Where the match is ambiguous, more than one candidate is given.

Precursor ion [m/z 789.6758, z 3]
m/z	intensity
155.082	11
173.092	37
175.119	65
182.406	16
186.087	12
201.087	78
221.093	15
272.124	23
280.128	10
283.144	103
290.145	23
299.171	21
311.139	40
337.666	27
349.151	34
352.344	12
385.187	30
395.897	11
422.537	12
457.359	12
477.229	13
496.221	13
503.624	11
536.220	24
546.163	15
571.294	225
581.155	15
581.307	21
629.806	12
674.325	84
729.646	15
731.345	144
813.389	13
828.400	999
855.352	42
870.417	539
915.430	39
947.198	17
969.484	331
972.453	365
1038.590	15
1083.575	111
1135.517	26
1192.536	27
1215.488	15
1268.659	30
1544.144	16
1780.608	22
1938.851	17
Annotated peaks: 175.12 [y1], 290.15 [y2], 674.33 [y5], 337.67 [y5(2+)], 731.35 [y6], 828.40 [y7], 915.43 [y8], 972.45 [y9], 1135.52 [y10], 1192.54 [y11], 201.09 [b2], 272.12 [b3], 855.35 [b9-17], 173.09 [a2], 155.08 [internal PG], 221.09 [internal GY], 385.19 [internal PTW]
Top hit: AEAENNSGVESSGYGSPGPTWDR (almost certain, 99%)
PTMs: none
Formula: C98H143N29O40
Calculated mass: 2366.0047 Da
Intensity explained: 53%
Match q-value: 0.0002

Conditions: The material is from Mus musculus. The sample: material: RNA pull-down eluate from differentiated neuronal cell lysate; extract: desthiobiotinylated RNA affinity purification. Protein digestion was performed with trypsin. The data come from Q Exactive HF. Fragments with a clear isotope pattern were recalculated as singly charged ions.